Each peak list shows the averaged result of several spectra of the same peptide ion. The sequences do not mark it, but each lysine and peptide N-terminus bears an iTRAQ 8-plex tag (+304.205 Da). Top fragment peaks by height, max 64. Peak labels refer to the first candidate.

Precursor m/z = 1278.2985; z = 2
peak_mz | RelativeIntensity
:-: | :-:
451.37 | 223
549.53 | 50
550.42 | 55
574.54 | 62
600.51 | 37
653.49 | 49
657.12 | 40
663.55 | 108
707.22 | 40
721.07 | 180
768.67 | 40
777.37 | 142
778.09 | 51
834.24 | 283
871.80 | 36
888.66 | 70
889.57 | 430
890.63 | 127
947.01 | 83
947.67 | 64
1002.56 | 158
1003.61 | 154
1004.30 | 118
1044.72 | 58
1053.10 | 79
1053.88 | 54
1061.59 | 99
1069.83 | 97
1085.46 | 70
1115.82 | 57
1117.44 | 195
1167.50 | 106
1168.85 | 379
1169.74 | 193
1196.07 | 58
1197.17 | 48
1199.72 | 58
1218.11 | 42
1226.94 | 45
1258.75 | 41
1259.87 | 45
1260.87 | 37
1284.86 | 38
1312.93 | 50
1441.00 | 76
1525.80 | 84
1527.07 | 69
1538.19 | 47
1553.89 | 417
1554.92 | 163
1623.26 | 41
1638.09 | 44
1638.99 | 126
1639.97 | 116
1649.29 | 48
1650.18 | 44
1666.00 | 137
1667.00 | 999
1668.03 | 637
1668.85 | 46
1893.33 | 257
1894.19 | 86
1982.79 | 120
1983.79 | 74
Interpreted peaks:
| m/z | ion |
|---|---|
| 451.37 | y1+ |
| 550.42 | y2+ |
| 574.54 | b2+ |
| 600.51 | b8++ |
| 653.49 | b3-H2O+ |
| 663.55 | y3+ |
| 721.07 | b10++ |
| 777.37 | b11++ |
| 834.24 | b12++ |
| 889.57 | y5+ |
| 890.63 | y5+ 13C |
| 947.01 | b14++ |
| 1002.56 | y6+ |
| 1069.83 | y16++ |
| 1115.82 | y7+ |
| 1199.72 | b8+ |
| 1284.86 | a9+ |
| 1312.93 | b9+ |
| 1441.00 | b10+ |
| 1553.89 | b11+ |
| 1554.92 | b11+ 13C |
| 1638.99 | a12+ |
| 1667.00 | b12+ |
| 1668.03 | b12+ 13C |
| 1893.33 | b14+ |
| 1894.19 | b14+ 13C |
Proposed peptides:
1) IRPPGFINLQILPELVK | firm
Mods: only the fixed ones | Chemical formula: C107[13C]14H203N29[15N]2O28 | Share of listed intensity explained: 62% | Source protein: NAD(P)H-quinone oxidoreductase subunit H, chloroplastic (ndhH, P56753) | Organism: Arabidopsis thaliana | Stretches of unproven order: P3-N8, P13-E14

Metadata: Species: Arabidopsis thaliana. Fragmentation | CID. Low-resolution MS/MS; allow 0.5 m/z on fragment masses.